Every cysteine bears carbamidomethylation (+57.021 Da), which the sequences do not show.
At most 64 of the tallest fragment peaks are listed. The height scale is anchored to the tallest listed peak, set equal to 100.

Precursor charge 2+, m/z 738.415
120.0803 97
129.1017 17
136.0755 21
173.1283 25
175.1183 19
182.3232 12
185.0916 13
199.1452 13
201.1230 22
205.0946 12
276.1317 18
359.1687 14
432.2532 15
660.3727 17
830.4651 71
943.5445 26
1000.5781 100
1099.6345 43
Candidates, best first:
#1 FGATVGLGLLDISGR, confident
Mods: none
Molecular formula: C66H110N18O20
Matched intensity: 86%
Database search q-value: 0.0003
Protein: 26S proteasome regulatory subunit RPN2, putative (PBANKA_1329700, A0A509ANM5)
Residues: 932-946
Protein's organism: Plasmodium berghei
Residues whose order the peaks leave open: F1-G2, G8-L9, L10-D11, I12-G14
Assigned peaks:
175.1183	y1
432.2532	y4
660.3727	y6
830.4651	y8
943.5445	y9
1000.5781	y10
1099.6345	y11
205.0946	b2
276.1317	b3
359.1687	b4-H2O
173.1283	int TV-CO
201.1230	int TV
120.0803	F immonium

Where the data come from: Digestion was done with trypsin. Acquisition was done on Q Exactive Plus.